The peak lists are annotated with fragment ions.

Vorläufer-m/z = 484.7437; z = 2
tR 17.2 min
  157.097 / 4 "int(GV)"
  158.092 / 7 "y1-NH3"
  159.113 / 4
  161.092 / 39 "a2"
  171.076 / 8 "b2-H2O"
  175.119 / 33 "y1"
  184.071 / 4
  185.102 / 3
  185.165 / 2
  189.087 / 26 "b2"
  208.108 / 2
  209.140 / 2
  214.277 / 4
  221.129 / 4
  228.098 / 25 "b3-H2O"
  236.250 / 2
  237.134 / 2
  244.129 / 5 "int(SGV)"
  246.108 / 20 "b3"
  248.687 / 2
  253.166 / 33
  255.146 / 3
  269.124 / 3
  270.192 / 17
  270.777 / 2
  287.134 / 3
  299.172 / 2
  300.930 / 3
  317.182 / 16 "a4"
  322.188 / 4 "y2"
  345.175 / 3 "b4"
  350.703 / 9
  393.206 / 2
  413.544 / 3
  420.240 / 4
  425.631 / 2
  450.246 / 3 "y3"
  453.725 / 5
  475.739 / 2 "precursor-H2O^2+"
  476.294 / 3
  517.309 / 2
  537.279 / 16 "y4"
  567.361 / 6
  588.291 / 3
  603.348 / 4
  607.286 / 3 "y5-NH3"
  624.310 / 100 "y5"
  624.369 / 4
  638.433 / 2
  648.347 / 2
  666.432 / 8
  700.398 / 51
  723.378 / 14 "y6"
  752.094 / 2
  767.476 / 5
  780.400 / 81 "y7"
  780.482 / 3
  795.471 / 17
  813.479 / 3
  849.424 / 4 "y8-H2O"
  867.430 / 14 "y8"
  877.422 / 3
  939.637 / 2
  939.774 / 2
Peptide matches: {"TSGVSSQFR": "high"}
Chemical formula: C40H65N13O15 | Calculated mass: 967.4723 Da | Cleavages seen: 8 of 8 | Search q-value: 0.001 | Order not fixed by the main ion series: none

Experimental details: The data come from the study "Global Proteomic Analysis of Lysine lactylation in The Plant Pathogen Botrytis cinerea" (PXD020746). Sample details: organism: Botrytis cinerea; strain: B05.10; material: mycelium; genotype: wild type; medium: YEPD; extract: anti-lactyllysine enriched tryptic peptides. The digestion used trypsin. Data were collected with HCD fragmentation on Q Exactive HF.